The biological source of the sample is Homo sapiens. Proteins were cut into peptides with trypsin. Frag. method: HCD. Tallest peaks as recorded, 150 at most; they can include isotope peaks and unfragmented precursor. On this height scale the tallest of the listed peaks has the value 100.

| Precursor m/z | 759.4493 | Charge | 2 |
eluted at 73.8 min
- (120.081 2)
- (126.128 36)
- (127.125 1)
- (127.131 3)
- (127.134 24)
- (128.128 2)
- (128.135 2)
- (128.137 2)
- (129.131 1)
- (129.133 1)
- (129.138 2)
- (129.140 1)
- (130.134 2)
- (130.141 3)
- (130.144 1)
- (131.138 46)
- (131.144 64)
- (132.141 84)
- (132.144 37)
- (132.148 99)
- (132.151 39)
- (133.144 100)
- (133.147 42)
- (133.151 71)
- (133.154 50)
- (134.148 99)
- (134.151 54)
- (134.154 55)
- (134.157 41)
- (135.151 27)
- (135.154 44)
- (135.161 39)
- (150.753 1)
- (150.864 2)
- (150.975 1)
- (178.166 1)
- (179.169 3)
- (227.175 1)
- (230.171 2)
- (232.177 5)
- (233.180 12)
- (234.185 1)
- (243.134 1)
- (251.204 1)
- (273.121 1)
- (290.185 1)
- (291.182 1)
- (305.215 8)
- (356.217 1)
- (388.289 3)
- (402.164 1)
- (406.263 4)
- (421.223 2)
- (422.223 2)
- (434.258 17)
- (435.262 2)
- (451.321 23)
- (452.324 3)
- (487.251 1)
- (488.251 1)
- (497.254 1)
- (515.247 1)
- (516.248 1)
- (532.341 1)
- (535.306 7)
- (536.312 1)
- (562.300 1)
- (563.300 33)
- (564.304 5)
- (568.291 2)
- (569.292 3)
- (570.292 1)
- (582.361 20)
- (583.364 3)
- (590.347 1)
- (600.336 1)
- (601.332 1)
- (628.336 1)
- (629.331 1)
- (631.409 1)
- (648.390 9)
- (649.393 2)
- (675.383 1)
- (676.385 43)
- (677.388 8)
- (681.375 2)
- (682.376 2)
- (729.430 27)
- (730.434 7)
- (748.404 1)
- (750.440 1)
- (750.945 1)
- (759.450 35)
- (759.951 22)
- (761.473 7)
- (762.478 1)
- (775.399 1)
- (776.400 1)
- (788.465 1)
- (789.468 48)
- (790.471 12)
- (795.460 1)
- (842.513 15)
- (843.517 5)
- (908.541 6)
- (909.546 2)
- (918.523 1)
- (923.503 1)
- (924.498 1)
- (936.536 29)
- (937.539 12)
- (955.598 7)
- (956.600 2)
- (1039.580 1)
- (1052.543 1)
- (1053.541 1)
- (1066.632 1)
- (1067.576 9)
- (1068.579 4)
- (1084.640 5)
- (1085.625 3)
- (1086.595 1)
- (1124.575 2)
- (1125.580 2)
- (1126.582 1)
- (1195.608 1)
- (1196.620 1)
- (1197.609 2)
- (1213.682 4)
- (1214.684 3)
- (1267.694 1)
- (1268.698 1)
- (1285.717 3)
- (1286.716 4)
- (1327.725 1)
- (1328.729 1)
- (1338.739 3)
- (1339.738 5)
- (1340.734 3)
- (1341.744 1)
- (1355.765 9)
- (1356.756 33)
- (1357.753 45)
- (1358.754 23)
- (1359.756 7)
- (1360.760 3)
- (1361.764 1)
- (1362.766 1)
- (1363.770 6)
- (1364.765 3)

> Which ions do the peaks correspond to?
120.081 → imm(F)
126.128 → tag reporter
127.125 → tag reporter
127.131 → tag reporter
127.134 → tag reporter
128.128 → tag reporter
128.135 → tag reporter
128.137 → tag reporter
129.131 → tag reporter
129.133 → tag reporter
129.138 → tag reporter
129.140 → tag reporter
130.134 → tag reporter
130.141 → tag reporter
130.144 → tag reporter
131.138 → tag reporter
131.144 → tag reporter
132.141 → tag reporter
132.144 → tag reporter
132.148 → tag reporter
132.151 → tag reporter
133.144 → tag reporter
133.147 → tag reporter
133.151 → tag reporter
133.154 → tag reporter
134.148 → tag reporter
134.151 → tag reporter
134.154 → tag reporter
134.157 → tag reporter
135.151 → tag reporter
135.154 → tag reporter
135.161 → tag reporter
227.175 → int(LL)
243.134 → int(EL)
305.215 → tag ion
356.217 → int(ELL)
406.263 → a1
434.258 → b1
435.262 → b1 isotope
451.321 → y1
452.324 → y1 isotope
535.306 → a2
536.312 → a2 isotope
563.300 → b2
564.304 → b2 isotope
582.361 → y2
583.364 → y2 isotope
648.390 → a3
649.393 → a3 isotope
676.385 → b3
677.388 → b3 isotope
729.430 → y3
730.434 → y3 isotope
750.440 → p-H2O^2+
750.945 → p-H2O^2+ isotope
759.450 → p^2+
759.951 → p^2+ isotope
761.473 → a4
762.478 → a4 isotope
789.468 → b4
790.471 → b4 isotope
842.513 → y4
843.517 → y4 isotope
908.541 → a5
909.546 → a5 isotope
918.523 → b5-H2O
936.536 → b5
937.539 → b5 isotope
955.598 → y5
956.600 → y5 isotope
1039.580 → a6
1066.632 → y6-H2O
1067.576 → b6
1068.579 → b6 isotope
1084.640 → y6

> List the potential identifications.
{"(tmtpro)-EELLFMK(tmtpro)": "99%"}

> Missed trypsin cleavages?
No, none.

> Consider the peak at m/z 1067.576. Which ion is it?
The ion at m/z 1067.576 is b6, corresponding to the first 6 residues (EELLFM), charge 1+.

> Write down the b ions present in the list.
b1, b2, b3, b4, b5 and b6.